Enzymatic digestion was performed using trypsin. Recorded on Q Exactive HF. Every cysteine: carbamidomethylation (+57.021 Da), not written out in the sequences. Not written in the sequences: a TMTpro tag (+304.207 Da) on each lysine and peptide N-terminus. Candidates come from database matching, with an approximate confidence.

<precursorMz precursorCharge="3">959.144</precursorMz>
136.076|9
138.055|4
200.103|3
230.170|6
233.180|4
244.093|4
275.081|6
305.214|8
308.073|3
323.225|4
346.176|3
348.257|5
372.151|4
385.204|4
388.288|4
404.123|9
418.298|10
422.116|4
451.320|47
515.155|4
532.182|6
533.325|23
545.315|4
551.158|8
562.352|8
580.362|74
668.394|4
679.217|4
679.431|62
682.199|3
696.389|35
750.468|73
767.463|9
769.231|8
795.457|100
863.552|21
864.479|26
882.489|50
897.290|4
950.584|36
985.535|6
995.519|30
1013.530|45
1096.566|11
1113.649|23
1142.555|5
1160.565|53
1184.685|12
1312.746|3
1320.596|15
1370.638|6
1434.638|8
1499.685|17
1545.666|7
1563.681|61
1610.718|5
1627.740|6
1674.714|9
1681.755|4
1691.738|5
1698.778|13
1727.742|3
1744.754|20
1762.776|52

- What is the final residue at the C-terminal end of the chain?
  Residue: lysine (K).

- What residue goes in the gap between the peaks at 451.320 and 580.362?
  For a gap of 129.042, the match is glutamate (E), with residue mass 129.043.

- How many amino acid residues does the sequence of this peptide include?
  It contains 19 residues.

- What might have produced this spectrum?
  {"LDYVSMM(+15.99)CNEQAYSLAVEK": "confident"}

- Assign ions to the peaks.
  451.320 is y1, 580.362 is y2, 679.431 is y3, 750.468 is y4, 863.552 is y5, 950.584 is y6, 1113.649 is y7, 1184.685 is y8, 1312.746 is y9, 418.298 is b1, 533.325 is b2, 696.389 is b3, 795.457 is b4, 882.489 is b5, 1013.530 is b6, 1160.565 is b7, 1320.596 is b8, 1434.638 is b9, 1563.681 is b10, 1691.738 is b11, 1762.776 is b12, 562.352 is y2-H2O, 864.479 is b5-H2O, 995.519 is b6-H2O, 1096.566 is b7-CH4SO, 1142.555 is b7-H2O, 1370.638 is b9-CH4SO, 1499.685 is b10-CH4SO, 1545.666 is b10-H2O, 1627.740 is b11-CH4SO, 1674.714 is b11-NH3, 1698.778 is b12-CH4SO, 1744.754 is b12-H2O, 668.394 is a3, 767.463 is a4, 985.535 is a6, 200.103 is internal QA, 244.093 is internal NE, 275.081 is internal CN, 308.073 is internal M(+15.99)C, 372.151 is internal NEQ, 404.123 is internal CNE, 422.116 is internal M(+15.99)CN, 532.182 is internal CNEQ, 551.158 is internal M(+15.99)CNE, 136.076 is imm Y, 305.214 is intact tag

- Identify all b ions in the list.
  b1, b2, b3, b4, b5, b6, b7, b8, b9, b10, b11 and b12.

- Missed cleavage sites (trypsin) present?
  Missed sites: 0.

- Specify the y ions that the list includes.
  y1, y2, y3, y4, y5, y6, y7, y8 and y9.